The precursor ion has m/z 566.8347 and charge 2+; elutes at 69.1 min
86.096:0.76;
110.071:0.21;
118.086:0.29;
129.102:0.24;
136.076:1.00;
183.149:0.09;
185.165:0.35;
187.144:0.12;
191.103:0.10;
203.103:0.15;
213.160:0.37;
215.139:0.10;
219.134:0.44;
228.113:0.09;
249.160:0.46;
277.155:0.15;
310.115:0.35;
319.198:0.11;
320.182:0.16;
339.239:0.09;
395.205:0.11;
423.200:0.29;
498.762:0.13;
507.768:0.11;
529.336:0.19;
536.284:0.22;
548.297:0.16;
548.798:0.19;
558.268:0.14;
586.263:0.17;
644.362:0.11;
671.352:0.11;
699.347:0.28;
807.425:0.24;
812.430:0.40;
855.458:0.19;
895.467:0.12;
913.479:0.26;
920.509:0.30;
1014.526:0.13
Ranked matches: {"VLIYDPIKTA": "99%"}
PTMs: none
Elemental formula: C54H89N11O15
Share of listed intensity explained: 38%
Bond coverage: 6 of 9
From protein: Eukaryotic translation initiation factor 3 subunit H (EIF3H, O15372)
Location: 149-158
Measured neutral mass: 1131.655 Da
Explained peaks:
86.096 → Imm-L/I
136.076 → Imm-Y
185.165 → a(2)
191.103 → y(2)
213.160 → b(2)
319.198 → y(3)
339.239 → internal-PIK
529.336 → y(5)
644.362 → y(6)
807.425 → y(7)
920.509 → y(8)
Probably co-isolated: YLDGHLITTV (2+, m/z 566.31): y(1) 118.086, y(2) 219.134, b(2) 277.155, y(3) 320.182, b(5) 586.263, b(6) 699.347, b(7) 812.430, y(8) 855.458, b(8) 913.479, b(9) 1014.526

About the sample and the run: The sample was prepared from Homo sapiens. No digest: the peptides were measured without adding a protease. The peptide ions were fragmented by HCD; the mass spectrometer was Orbitrap Fusion.